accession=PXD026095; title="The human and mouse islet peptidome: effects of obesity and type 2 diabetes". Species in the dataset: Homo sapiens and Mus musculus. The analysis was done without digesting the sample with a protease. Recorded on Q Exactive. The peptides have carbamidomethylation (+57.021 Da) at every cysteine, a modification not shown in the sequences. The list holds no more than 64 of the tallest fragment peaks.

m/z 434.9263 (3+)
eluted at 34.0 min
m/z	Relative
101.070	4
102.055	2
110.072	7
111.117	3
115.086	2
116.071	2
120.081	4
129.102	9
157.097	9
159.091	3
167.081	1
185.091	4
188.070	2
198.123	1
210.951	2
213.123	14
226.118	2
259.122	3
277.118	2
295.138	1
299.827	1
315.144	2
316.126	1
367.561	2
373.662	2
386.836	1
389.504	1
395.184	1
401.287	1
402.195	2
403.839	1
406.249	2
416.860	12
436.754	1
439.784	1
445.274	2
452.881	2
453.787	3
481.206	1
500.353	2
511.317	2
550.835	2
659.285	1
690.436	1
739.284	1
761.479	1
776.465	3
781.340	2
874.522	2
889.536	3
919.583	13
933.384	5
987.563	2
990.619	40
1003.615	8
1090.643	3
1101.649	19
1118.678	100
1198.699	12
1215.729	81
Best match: SPQAPARRLLPP (very strong, 99%)
Mods: none; Molecular formula: C58H99N19O15; Monoisotopic mass: 1301.7568 Da; Bonds covered: 6 of 11; From protein: ProSAAS (Pcsk1n, Q9QXV0); Protein positions: 247-258; Precursor neutral mass: 1301.757 Da; Residues the ladder does not order: P5-L10
Identified fragments:
immonium Q 101.070
y1 116.071
a2 157.097
b2-H2O 167.081
b2 185.091
internal-PQ-CO 198.123
y2 213.123
internal-PQ 226.118
b3-H2O 295.138
y8 919.583
y9 990.619
b10 1090.643
y10-NH3 1101.649
y10 1118.678
y11-NH3 1198.699
y11 1215.729